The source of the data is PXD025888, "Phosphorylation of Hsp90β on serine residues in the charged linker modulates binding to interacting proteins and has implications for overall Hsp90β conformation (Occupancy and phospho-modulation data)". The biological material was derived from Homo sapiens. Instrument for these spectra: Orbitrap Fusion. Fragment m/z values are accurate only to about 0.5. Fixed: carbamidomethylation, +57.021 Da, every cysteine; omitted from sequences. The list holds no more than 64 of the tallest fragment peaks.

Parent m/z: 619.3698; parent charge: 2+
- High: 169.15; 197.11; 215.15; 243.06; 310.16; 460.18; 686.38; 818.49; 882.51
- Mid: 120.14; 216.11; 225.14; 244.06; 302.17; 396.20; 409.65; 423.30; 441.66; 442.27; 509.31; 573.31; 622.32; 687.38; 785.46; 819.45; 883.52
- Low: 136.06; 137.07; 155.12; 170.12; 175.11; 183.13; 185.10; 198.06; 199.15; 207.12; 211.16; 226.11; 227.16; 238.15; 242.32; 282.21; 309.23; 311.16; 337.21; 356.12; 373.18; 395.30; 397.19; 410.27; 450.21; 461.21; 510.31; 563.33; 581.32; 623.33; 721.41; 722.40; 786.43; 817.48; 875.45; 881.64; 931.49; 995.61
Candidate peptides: {"ELLPVLISAM(ox)K(+8)": "99%"}
Modified residues: oxidation on M10 and a heavy SILAC label on K11; Chemical formula: C50[13C]6H100N10[15N]2O16S; Error: +0.6 ppm; Share of listed intensity explained: 46%; Residues the ladder does not order: E1-L2
Assignments:
y1-H2O 137.07
y1 155.12
a2 215.15
b2-H2O 225.14
b2 243.06
y2 302.17
y3 373.18
y8++ 441.66
y4 460.18
y4 13C 461.21
y5 573.31
y6 686.38
y6 13C 687.38
y7 785.46
y7 13C 786.43
y8 882.51
y8 13C 883.52
y9 995.61